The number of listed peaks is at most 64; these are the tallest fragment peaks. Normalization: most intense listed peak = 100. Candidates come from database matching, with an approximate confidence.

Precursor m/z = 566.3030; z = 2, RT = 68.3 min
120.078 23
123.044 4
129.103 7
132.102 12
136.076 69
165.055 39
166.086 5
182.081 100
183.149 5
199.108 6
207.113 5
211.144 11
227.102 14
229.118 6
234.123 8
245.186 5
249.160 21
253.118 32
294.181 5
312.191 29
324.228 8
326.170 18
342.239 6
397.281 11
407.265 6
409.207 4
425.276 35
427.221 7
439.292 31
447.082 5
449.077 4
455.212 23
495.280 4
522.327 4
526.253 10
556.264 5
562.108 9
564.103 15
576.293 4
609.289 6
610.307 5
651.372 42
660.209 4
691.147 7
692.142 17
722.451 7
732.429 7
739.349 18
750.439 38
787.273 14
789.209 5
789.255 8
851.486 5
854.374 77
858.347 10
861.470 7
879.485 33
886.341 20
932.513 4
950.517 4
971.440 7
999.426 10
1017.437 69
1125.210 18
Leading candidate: TPLLPEVEAY, probability 0.99
Mods: none
Explained intensity: 47%
Cleavages seen: 8 of 9
Species: Homo sapiens
Residues whose order the peaks leave open: T1-P2
Fragment matches: 182.08: y1; 253.12: y2; 199.11: b2; 312.19: b3; 425.28: b4; 522.33: b5; 651.37: b6; 750.44: b7; 879.49: b8; 950.52: b9; 294.18: b3-H2O; 407.27: b4-H2O; 732.43: b7-H2O; 861.47: b8-H2O; 932.51: b9-H2O; 397.28: a4; 851.49: a8; 324.23: int. PLL; 326.17: int. PEV; 455.21: int. PEVE; 526.25: int. PEVEA; 136.08: Y immonium

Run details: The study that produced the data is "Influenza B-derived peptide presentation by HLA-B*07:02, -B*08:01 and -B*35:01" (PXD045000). Sampled organism(s): Homo sapiens. Experimental condition: strain: C1R.B*35:01; material: B-lymphoblastoid cells; genotype: transfected with HLA-B*35:01; treatment: uninfected; extract: HLA class I peptides immunopurified with W6/32 antibody; fraction: pool 5. The peptides were analyzed without enzymatic digestion. Mass spectrometer: Q Exactive.